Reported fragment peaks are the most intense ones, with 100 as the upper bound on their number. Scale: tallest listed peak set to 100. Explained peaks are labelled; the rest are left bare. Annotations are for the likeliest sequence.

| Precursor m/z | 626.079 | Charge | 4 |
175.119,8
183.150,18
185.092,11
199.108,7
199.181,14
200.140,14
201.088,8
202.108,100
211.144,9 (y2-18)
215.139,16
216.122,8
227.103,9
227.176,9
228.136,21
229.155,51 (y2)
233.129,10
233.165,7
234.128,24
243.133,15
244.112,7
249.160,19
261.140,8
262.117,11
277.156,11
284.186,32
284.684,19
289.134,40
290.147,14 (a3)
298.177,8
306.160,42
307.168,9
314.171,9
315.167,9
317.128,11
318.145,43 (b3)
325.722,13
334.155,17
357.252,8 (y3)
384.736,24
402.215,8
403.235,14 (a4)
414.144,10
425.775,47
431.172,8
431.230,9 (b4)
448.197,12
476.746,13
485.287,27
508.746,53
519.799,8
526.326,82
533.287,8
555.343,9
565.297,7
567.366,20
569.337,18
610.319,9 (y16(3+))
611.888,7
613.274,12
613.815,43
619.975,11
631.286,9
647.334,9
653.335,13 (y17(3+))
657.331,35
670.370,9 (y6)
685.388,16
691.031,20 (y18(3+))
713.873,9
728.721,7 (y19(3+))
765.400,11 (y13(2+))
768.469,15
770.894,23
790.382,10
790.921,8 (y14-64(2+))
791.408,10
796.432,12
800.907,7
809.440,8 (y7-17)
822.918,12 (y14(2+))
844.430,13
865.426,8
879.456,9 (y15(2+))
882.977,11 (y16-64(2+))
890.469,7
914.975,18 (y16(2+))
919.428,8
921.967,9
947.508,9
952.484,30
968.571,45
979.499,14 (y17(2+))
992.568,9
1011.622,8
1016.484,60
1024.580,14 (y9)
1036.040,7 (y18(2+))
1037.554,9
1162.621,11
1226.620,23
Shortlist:
  GPYLLEALDTM(+15.99)KEPTRPTDKPL (99%)
Calculated monoisotopic mass: 2500.2883 Da | Intensity explained: 19% | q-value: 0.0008 | Species: Ectocarpus siliculosus | Termini: one end was not made by the enzyme | Order not fixed by the main ion series: G1-Y3, T10-E13, P14-R16, P17-D19, P21-L22

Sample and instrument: Species sampled: Ectocarpus siliculosus. Experimental condition: strain: Ec32; material: histones from isolated nuclei; extract: acid-extracted histones, SDS-PAGE gel band, protease digest. The digest was prepared with trypsin. Note that the data were acquired on Q Exactive HF-X with HCD fragmentation.